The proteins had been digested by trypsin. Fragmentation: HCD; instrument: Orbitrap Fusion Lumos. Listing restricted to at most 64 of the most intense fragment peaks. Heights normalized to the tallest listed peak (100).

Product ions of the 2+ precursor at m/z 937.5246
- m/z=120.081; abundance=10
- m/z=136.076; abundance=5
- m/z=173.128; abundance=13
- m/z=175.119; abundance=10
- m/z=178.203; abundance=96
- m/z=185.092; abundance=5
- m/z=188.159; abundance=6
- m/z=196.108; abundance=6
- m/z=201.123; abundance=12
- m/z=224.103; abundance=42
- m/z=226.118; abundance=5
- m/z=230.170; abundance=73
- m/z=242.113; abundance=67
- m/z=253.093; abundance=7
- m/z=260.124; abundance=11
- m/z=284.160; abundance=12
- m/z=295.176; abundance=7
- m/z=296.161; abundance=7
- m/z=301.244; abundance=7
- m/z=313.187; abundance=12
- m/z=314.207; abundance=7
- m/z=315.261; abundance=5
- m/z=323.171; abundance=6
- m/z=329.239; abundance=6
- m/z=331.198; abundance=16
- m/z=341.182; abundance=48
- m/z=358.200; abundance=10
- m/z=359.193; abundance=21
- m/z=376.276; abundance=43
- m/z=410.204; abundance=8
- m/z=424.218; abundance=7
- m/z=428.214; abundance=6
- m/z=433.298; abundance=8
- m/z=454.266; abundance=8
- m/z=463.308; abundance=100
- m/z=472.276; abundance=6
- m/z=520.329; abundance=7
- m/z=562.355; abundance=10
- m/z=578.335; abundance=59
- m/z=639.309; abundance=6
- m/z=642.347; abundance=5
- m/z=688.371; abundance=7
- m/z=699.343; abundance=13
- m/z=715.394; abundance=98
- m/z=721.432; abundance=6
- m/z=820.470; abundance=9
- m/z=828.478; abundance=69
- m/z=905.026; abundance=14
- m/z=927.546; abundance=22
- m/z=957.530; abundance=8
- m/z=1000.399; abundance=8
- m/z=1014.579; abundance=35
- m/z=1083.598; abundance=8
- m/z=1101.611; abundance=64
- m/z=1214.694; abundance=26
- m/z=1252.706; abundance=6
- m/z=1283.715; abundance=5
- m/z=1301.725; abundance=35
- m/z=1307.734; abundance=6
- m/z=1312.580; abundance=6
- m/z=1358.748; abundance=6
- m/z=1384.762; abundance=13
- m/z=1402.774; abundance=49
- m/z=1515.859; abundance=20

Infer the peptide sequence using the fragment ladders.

A precursor at m/z 937.5246 with charge 2+ means a neutral mass of 1873.035 Da.

Take water plus a proton (19.018) as the start and read the y series from the C-terminus:
y1 376.276: +357.258 = K(+229.16)
y2 463.308: +87.032 = S
y3 578.335: +115.027 = D
y4 715.394: +137.059 = H
y5 828.478: +113.084 = L/I
y6 927.546: +99.068 = V
y7 1014.579: +87.033 = S
y8 1101.611: +87.032 = S
y9 1214.694: +113.083 = L/I
y10 1301.725: +87.031 = S
y11 1402.774: +101.049 = T
y12 1515.859: +113.085 = L/I
Subtracting the last y ion from MH+: 358.18 = a gap, not read here

b series (read from the N-terminus; start 1.007, a proton):
b? 260.124: +259.117 = tentatively C(+57.02) + V, or M + Q, order unknown
b? 359.193: +99.069 = V
b? 472.276: +113.083 = L/I

These steps get as far as [gap 259.117]VLTSLSSVLHDSK[TMT6plex], leaving the gaps open. L = Leu or Ile.

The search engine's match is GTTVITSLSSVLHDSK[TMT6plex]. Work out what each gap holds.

259.117 = GTT (calculated 259.117)
Total: 1873.036 Da calculated, 1873.035 Da from the precursor.

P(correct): 0.99
Explained peaks: {"internal TV-CO": 173.13, "internal TV": 201.12, "cleaved tag": 230.17, "b3-H2O+": 242.11, "internal HD": 253.09, "b3+": 260.12, "internal TVI": 314.21, "a4+": 331.20, "b4-H2O+": 341.18, "b4+": 359.19, "y1+": 376.28, "b5-H2O+": 454.27, "y2+": 463.31, "b5+": 472.28, "y3+": 578.34, "b7-H2O+": 642.35, "y4+": 715.39, "y5+": 828.48, "y6+": 927.55, "y7+": 1014.58, "y8-H2O+": 1083.60, "y8+": 1101.61, "y9+": 1214.69, "y10-H2O+": 1283.72, "y10+": 1301.73, "y11-H2O+": 1384.76, "y11+": 1402.77, "y12+": 1515.86}